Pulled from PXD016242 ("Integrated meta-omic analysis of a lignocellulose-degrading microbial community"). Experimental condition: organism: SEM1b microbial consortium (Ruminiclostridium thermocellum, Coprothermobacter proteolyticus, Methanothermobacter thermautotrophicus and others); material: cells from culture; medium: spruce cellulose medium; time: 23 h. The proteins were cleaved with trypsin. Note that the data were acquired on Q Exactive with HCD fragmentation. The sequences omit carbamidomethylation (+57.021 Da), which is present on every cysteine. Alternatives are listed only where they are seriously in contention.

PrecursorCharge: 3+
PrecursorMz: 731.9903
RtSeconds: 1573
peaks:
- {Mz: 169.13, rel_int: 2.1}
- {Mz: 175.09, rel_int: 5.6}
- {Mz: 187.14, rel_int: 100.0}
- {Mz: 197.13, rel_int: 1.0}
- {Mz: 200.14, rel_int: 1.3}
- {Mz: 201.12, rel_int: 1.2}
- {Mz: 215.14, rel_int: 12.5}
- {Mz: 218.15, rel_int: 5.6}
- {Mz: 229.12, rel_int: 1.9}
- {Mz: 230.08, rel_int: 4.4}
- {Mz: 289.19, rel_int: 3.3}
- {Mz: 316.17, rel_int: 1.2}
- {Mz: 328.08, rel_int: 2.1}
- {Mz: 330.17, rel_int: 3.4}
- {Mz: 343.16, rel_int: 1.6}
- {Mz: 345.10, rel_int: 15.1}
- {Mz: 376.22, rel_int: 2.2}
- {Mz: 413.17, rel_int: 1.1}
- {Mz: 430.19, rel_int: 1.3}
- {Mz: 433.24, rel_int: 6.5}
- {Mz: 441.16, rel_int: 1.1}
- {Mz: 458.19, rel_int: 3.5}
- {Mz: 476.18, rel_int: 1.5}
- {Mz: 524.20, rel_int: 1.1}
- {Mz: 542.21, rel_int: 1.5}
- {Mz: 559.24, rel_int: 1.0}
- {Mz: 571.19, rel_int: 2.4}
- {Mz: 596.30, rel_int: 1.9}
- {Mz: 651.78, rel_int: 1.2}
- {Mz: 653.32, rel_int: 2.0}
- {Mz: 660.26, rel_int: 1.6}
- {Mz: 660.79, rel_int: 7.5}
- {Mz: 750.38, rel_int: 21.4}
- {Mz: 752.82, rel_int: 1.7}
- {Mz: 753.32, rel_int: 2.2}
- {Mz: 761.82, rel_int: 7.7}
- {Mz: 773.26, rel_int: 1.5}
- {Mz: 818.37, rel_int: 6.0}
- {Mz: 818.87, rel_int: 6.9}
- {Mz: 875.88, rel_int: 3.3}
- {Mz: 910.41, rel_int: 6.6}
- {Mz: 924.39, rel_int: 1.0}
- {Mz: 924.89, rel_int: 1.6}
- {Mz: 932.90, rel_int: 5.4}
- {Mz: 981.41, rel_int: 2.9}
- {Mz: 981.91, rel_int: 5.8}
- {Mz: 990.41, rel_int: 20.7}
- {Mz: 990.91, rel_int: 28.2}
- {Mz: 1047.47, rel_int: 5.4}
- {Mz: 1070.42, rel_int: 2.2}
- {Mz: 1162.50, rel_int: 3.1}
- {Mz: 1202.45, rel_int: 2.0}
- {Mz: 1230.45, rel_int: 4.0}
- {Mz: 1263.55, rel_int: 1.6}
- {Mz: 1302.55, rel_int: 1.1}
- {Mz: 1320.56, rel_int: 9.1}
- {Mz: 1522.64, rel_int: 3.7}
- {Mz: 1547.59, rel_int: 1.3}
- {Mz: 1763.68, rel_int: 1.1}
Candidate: TIDNDLW(ox)GTDHCPGYGSAAK
Est. probability: 90%
Modifications: oxidation on W7
Theoretical neutral mass: 2192.9433 Da
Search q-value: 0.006
From protein: Pyrophosphate--fructose 6-phosphate 1-phosphotransferase (pfp, A3DCA6)
Organism: Acetivibrio thermocellus
Precursor neutral mass: 2192.949 Da
Residues whose order the peaks leave open: T1-I2, A19-K20
Assignments: a2 187.14, b2-H2O 197.13, y2-H2O 200.14, y2-NH3 201.12, b2 215.14, y2 218.15, int(ID) 229.12, int(DN) 230.08, y3 289.19, int(LW(ox)) 316.17, b3 330.17, int(IDN) 343.16, int(DND) 345.10, y4 376.22, y5 433.24, int(IDND) 458.19, int(W(ox)GTD) 476.18, b5-NH3 542.21, b5 559.24, y6 596.30, y13-H2O 2+ 651.78, y7 653.32, y13 2+ 660.79, y8 750.38, y14-H2O 2+ 752.82, y14-H2O 2+ iso1 753.32, y14 2+ 761.82, y15 2+ 818.37, y15 2+ iso1 818.87, y16 2+ 875.88, y9 910.41, y17-NH3 2+ 924.39, y17-NH3 2+ iso1 924.89, y17 2+ 932.90, y18-H2O 2+ 981.41, y18-NH3 2+ 981.91, y18 2+ 990.41, y18 2+ iso1 990.91, y10 1047.47, y11 1162.50, y12 1263.55, y13-H2O 1302.55, y13 1320.56, y14 1522.64